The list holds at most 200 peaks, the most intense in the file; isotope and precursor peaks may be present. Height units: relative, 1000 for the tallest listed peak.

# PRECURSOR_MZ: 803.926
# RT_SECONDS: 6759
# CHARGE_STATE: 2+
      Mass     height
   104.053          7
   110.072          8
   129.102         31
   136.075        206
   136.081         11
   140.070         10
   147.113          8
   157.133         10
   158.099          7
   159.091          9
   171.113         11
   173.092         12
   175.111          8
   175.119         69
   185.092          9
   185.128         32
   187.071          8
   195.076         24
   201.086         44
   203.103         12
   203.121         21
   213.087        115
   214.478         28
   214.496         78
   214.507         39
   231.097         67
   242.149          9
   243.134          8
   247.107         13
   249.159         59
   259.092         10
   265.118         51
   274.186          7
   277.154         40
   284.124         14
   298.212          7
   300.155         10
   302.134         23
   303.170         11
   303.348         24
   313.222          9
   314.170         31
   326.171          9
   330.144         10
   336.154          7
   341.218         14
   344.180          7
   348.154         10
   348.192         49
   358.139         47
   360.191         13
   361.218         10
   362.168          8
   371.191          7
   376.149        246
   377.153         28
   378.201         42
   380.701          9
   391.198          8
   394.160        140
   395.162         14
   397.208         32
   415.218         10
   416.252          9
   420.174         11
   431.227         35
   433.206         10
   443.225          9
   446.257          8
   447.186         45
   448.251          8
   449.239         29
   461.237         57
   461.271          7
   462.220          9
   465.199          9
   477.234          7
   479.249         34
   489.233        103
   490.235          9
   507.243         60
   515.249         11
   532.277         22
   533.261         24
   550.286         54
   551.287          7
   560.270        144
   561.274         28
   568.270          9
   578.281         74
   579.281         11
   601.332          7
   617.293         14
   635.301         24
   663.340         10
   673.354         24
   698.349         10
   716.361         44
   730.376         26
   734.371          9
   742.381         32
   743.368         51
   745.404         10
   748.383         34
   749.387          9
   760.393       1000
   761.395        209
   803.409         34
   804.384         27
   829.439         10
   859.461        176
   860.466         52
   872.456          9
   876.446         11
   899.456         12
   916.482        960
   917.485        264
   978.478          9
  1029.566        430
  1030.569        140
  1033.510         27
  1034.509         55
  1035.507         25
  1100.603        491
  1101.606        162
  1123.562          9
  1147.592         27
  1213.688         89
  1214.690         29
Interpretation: ETYIALGVPTNSTAR[+14.0157] - outside chance, 25%
Precursor neutral mass: 1605.837 Da
Assignments: y7 760.393, y9 916.482, y11 1100.603, y10 1029.566, y9 isotope 917.485, b3-H2O 376.149, y7 isotope 761.395, Y immonium 136.075, y8 859.461, y11 isotope 1101.606, b5-H2O 560.270, b3 394.160, y10 isotope 1030.569, b2-H2O 213.087, b4-H2O 489.233, y12 1213.688, b5 578.281, b2 231.097, b4 507.243, YI-CO internal 249.159, a5 550.286, y8 isotope 860.466, y7-NH3 743.368, TY internal 265.118, YIA internal 348.192, TYI internal 378.201, YI internal 277.154, y4-NH3 431.227, a4 479.249, b7 748.383, IA internal 185.128, y7-H2O 742.381, TYIA internal 449.239, y12 isotope 1214.690, b3-H2O isotope 377.153, b5-H2O isotope 561.274, b7-H2O 730.376, b6-H2O 673.354, b3 isotope 395.162, ALGV internal 341.218, TYI-H2O internal 360.191, TY-H2O internal 247.107, TA internal 173.092, y9-NH3 899.456, a2 203.103, LG internal 171.113, b5 isotope 579.281, b8-H2O 829.439, y6 663.340, y3 361.218, IA-CO internal 157.133, y7++ 380.701, ALG internal 242.149, b7 isotope 749.387, b4-H2O isotope 490.235, y4 448.251, IAL internal 298.212, a5 isotope 551.287

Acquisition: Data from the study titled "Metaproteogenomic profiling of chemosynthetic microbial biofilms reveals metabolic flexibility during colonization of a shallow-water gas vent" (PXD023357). Sample conditions: organism: microbial mat metagenome (Epsilon- and Gammaproteobacteria); material: filamentous microbial biofilm; setting: shallow-water marine gas vent, about 3 m depth; extract: total protein, Laemmli buffer and urea, in-gel trypsin digest; method: label-free nanoLC-MS/MS, C18, Q Exactive HF, data-dependent acquisition. The peptides come from proteins digested with trypsin.